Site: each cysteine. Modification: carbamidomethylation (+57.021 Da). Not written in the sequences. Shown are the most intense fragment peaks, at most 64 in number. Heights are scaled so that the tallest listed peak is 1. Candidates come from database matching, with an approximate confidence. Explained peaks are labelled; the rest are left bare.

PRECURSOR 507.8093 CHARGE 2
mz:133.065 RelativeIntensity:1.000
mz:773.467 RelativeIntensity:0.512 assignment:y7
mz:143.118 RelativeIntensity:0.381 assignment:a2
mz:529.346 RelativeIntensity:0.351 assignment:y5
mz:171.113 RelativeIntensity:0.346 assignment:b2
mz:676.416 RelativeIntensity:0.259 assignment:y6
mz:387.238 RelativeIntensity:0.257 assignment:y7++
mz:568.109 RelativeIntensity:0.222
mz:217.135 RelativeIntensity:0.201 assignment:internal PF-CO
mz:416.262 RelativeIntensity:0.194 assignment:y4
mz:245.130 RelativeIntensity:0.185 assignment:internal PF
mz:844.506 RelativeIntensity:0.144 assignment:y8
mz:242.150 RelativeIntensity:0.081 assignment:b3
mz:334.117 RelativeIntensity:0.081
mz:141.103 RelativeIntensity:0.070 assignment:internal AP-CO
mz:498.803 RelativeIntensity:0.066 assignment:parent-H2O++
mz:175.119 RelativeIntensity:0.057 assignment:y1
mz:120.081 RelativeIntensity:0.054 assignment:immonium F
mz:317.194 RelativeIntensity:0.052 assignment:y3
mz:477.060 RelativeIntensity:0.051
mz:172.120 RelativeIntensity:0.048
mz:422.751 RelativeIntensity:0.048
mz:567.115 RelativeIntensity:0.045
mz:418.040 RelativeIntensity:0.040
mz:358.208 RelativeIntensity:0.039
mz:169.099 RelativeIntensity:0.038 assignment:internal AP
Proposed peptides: {"GIAPFIVAAR": "99%"}
Modified residues: none | Chemical formula: C48H79N13O11 | Theoretical neutral mass: 1013.6022 Da | Mass error: +1.8 ppm | Explained intensity: 67% | Backbone bonds with an ion: 7 of 9 | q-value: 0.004 | Species: Ramazzottius varieornatus | Cleavage: one end was not made by the enzyme

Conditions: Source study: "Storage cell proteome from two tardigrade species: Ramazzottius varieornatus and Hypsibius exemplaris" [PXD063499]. The study's record names Ramazzottius varieornatus and Hypsibius exemplaris. Two tardigrade species with different desiccation tolerance were compared by proteomics of their isolated storage cells, aiming to identify protein differences that could explain the tolerance disparity. Storage cells were isolated from starved adult animals of each species. Protein cleavage by trypsin. Measured on Orbitrap Exploris 480 (HCD).